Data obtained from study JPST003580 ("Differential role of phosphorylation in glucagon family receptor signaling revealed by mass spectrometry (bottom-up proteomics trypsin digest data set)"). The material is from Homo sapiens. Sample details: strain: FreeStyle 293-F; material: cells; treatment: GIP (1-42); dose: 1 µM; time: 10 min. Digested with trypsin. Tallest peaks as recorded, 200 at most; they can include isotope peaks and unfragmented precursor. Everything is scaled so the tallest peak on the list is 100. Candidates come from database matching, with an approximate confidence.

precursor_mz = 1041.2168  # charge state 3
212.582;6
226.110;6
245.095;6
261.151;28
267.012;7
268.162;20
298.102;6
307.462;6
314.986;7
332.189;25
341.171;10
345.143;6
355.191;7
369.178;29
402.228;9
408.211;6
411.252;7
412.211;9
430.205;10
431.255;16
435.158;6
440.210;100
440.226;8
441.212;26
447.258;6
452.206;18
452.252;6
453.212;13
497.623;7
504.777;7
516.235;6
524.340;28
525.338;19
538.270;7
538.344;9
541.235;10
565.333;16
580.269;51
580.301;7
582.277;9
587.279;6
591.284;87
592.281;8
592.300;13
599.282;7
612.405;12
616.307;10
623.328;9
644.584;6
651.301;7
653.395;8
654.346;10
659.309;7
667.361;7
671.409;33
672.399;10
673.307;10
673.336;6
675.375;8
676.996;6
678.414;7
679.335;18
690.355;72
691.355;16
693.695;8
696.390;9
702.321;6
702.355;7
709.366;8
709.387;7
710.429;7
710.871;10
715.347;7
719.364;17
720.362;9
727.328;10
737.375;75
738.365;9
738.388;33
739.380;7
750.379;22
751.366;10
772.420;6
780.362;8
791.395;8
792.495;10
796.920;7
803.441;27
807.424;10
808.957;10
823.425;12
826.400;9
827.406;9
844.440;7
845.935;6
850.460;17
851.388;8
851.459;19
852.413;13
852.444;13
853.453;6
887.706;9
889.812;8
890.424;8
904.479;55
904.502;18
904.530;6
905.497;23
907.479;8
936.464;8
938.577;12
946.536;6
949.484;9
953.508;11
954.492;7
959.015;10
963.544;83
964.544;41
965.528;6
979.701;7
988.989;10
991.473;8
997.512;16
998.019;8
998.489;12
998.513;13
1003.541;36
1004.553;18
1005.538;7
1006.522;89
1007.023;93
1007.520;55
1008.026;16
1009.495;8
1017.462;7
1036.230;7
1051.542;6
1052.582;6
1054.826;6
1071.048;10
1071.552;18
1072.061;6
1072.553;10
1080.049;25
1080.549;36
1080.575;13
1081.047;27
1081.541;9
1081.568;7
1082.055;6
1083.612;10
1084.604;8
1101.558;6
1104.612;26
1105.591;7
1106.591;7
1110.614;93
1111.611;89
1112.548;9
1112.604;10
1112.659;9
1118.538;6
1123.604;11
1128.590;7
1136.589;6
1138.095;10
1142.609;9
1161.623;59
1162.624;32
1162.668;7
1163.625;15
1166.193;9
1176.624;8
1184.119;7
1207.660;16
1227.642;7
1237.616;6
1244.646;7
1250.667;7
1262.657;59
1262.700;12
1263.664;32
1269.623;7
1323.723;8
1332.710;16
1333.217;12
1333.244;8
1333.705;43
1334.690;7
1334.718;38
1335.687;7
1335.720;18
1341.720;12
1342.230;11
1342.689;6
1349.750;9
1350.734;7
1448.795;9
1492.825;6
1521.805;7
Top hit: (cam)-DPVAPTVLIFPPAADQVATGTVTIVC(cam)VANK (confidence 60%); else D(cam)PVAPTVLIFPPAADQVATGTVTIVC(cam)VANK (confidence 5%); else anything else (confidence 35%)
Too few site-determining ions to place the modification firmly.
Precursor neutral mass: 3120.629 Da
Assignments (first sequence): 261.15 [y(2)], 268.16 [PVA internal], 332.19 [y(3)], 369.18 [b(3)], 402.23 [y(7)^2+], 430.21 [VC(cam)VA internal], 431.26 [y(4)], 440.21 [b(4)], 441.21 [b(4) 13C], 524.34 [PTVLI internal], 525.34 [PTVLI internal 13C], 565.33 [PVAPTV internal], 580.27 [PPAADQ internal], 591.28 [y(5)], 623.33 [y(12)-17^2+], 667.36 [y(13)^2+], 671.41 [PTVLIF internal], 673.34 [y(6)-17], 690.36 [y(6)], 691.36 [y(6) 13C], 709.39 [a(7)], 719.36 [b(7)-18], 720.36 [b(7)-18 13C], 737.38 [b(7)], 772.42 [y(15)-17^2+], 803.44 [y(7)], 850.46 [b(8)], 904.50 [y(8)], 949.48 [y(19)-17^2+], 963.54 [b(9)], 964.54 [b(9) 13C], 997.51 [y(20)-18^2+], 998.02 [y(20)-18^2+ 13C], 998.51 [y(20)-18^2+ 13C2], 1003.54 [y(9)], 1004.55 [y(9) 13C], 1006.52 [y(20)^2+], 1007.02 [y(20)^2+ 13C], 1007.52 [y(20)^2+ 13C2], 1008.03 [y(20)^2+ 13C3], 1071.05 [y(21)-18^2+], 1071.55 [y(21)-17^2+], 1072.06 [y(21)-17^2+ 13C], 1080.05 [y(21)^2+], 1080.55 [y(21)^2+ 13C], 1081.05 [y(21)^2+ 13C2], 1081.54 [y(21)^2+ 13C3], 1104.61 [y(10)], 1110.61 [b(10)], 1111.61 [b(10) 13C], 1136.59 [y(22)^2+], 1161.62 [y(11)], 1162.62 [y(11) 13C], 1163.63 [y(11) 13C2], 1184.12 [y(23)-18^2+], 1207.66 [b(11)], 1244.65 [y(12)-18], 1262.66 [y(12)], 1263.66 [y(12) 13C], 1332.71 [y(26)-18^2+], 1333.22 [y(26)-18^2+ 13C], 1333.71 [y(13)], 1334.72 [y(13) 13C], 1335.72 [y(13) 13C2], 1341.72 [y(26)^2+], 1342.23 [y(26)^2+ 13C]